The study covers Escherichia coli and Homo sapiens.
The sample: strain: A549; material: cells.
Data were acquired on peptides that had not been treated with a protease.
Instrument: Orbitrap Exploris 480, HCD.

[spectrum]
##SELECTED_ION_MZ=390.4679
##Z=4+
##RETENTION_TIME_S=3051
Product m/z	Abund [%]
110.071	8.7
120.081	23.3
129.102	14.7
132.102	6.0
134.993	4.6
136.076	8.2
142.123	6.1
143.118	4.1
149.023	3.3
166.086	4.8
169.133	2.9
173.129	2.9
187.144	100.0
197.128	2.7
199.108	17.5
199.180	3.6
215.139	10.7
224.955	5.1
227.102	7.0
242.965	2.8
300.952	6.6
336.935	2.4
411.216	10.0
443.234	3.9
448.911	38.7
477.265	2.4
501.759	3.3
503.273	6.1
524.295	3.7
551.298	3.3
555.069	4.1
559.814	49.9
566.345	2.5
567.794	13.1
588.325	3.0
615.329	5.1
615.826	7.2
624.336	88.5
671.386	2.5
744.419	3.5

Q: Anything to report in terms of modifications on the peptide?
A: No, none to report.

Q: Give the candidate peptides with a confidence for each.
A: TIPEAFRGVHRYL - almost certain

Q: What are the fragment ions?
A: 110.071 [Imm-H]; 120.081 [Imm-F]; 132.102 [y1]; 136.076 [Imm-Y]; 187.144 [a2]; 197.128 [b2-H2O]; 199.108 [int PE-CO]; 215.139 [b2]; 227.102 [int PE]; 336.935 [y11 4+]; 448.911 [y11 3+]; 477.265 [b9-H2O 2+]; 524.295 [y8 2+]; 551.298 [y9-NH3 2+]; 559.814 [y9 2+]; 588.325 [y4]; 615.329 [y10-H2O 2+]; 615.826 [y10-NH3 2+]; 624.336 [y10 2+]; 744.419 [y6]